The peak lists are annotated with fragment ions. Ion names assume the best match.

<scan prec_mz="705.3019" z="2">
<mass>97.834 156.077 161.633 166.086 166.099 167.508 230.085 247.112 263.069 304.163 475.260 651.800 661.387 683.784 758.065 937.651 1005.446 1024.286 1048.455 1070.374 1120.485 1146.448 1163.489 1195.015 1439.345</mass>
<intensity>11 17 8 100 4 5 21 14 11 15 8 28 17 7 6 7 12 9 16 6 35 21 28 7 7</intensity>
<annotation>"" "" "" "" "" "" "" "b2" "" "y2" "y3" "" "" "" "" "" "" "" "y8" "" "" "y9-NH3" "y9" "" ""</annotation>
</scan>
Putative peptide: VM[Oxidation]DSNDQEK[Carbamyl]ER
Estimated confidence: 0.40
Other candidates: something else - 0.60
Measured neutral mass: 1408.589 Da

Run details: The specimen is from Pseudomonas aeruginosa BWHPSA046. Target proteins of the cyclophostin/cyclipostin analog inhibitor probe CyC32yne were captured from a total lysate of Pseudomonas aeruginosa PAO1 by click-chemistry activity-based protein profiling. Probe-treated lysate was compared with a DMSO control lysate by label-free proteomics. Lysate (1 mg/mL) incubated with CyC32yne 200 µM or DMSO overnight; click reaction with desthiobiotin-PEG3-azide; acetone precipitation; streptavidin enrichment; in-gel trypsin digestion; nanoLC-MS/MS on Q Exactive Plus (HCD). The sample: strain: PAO1; material: total cell lysate; extract: streptavidin enrichment of desthiobiotin-clicked proteins. Peptides were generated by digestion with trypsin. The spectra were recorded on Q Exactive Plus. These are deconvoluted peaks, so an ion of higher charge, the precursor included, can appear at its 1+ m/z.